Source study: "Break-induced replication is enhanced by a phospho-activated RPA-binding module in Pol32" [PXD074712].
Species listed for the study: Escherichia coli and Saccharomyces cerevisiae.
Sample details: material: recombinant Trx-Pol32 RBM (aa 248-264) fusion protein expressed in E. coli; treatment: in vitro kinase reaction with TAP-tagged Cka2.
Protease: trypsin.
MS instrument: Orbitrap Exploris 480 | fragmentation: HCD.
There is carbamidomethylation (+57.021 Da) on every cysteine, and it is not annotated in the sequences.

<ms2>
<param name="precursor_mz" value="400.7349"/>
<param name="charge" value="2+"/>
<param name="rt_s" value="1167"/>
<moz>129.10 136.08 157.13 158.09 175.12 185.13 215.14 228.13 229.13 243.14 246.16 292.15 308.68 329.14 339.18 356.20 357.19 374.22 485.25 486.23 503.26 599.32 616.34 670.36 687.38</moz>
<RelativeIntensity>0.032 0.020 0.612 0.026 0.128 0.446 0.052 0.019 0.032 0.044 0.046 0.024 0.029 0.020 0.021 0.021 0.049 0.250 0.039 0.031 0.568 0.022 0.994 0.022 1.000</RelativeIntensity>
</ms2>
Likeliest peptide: IAIEQAR [tentative]; LALEQAR [speculative]
Measured neutral mass: 799.455 Da
Assigned peaks, assuming the first: 175.12 -> y(1); 246.16 -> y(2); 374.22 -> y(3); 503.26 -> y(4); 616.34 -> y(5); 308.68 -> y(5)++; 687.38 -> y(6); 185.13 -> b(2); 158.09 -> y(1)-NH3; 229.13 -> y(2)-NH3; 357.19 -> y(3)-NH3; 485.25 -> y(4)-H2O; 486.23 -> y(4)-NH3; 599.32 -> y(5)-NH3; 157.13 -> a(2); 215.14 -> internal IE-CO; 243.14 -> internal IE; 329.14 -> internal EQA